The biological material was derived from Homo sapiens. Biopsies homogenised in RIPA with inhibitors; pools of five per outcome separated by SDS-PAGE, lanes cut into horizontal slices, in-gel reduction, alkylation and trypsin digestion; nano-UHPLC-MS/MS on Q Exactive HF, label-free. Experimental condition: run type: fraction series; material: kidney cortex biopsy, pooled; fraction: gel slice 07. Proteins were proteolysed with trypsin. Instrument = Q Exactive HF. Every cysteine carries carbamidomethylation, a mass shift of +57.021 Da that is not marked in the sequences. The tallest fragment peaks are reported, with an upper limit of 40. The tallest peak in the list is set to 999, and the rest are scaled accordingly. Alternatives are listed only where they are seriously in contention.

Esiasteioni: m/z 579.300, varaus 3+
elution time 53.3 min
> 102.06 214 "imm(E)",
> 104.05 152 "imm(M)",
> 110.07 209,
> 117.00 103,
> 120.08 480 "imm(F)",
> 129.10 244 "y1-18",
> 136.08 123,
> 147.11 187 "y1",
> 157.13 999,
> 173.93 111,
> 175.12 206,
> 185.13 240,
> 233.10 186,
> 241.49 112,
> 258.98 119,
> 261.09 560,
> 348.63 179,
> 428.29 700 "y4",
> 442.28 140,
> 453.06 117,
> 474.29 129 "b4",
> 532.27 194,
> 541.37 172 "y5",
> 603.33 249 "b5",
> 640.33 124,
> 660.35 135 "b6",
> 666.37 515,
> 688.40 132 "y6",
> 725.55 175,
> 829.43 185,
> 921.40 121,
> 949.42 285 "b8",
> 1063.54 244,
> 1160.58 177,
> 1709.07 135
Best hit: RFGLEGCEVM[+15.9949]IPALK
Match confidence: 0.99
Modified residues: oxidation on M10
Monoisotopic mass: 1734.8797 Da
Share of listed intensity explained: 37%
Bonds covered: 8 of 14
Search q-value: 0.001
From protein: 2-oxoglutarate dehydrogenase-like, mitochondrial (OGDHL, Q9ULD0)